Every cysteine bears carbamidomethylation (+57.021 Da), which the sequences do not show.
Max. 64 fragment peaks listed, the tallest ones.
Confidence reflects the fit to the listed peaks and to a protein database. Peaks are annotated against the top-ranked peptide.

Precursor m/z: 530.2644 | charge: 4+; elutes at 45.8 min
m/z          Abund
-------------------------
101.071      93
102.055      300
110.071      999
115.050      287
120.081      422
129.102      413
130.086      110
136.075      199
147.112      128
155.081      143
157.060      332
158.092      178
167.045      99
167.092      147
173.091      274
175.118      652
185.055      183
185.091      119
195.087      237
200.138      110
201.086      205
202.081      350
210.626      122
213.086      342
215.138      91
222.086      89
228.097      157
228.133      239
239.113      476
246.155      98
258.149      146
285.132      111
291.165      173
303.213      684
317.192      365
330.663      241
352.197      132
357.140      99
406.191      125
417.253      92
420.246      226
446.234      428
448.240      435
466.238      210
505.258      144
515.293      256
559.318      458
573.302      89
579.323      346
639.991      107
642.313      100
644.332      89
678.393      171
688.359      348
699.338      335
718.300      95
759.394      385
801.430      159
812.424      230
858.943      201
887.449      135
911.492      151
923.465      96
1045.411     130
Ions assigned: y1+ (175.12) | y2+ (246.16) | y3+ (317.19) | y4+ (446.23) | y5+ (559.32) | y6+ (688.36) | y7+ (759.39) | y8+ (887.45) | y14++ (801.43) | y15++ (858.94) | y16++ (923.47) | b2+ (202.08) | y1-NH3+ (158.09) | b2-NH3+ (185.06) | Imm-Q (101.07) | Imm-E (102.06)
Candidate peptides:
* SNAEDTLRSKEQAELEAAR (99%)
Modified residues: none
Calculated mass: 2117.0349 Da
Intensity explained: 29%
Cleavages seen: 12 of 18
Protein match: Plectin (PLEC, Q15149)
Position in protein: 2090-2108
Measured neutral mass: 2117.028 Da
Stretches of unproven order: S1-N2, T6-E11

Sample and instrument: Species: Homo sapiens. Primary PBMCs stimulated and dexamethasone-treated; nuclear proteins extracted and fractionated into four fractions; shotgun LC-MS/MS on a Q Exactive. Sample conditions: material: peripheral blood mononuclear cells; treatment: inflammatory stimulation plus dexamethasone; extract: nuclear proteins; method: Q Exactive LC-MS/MS. enzyme=trypsin. Peptide fragmentation: HCD.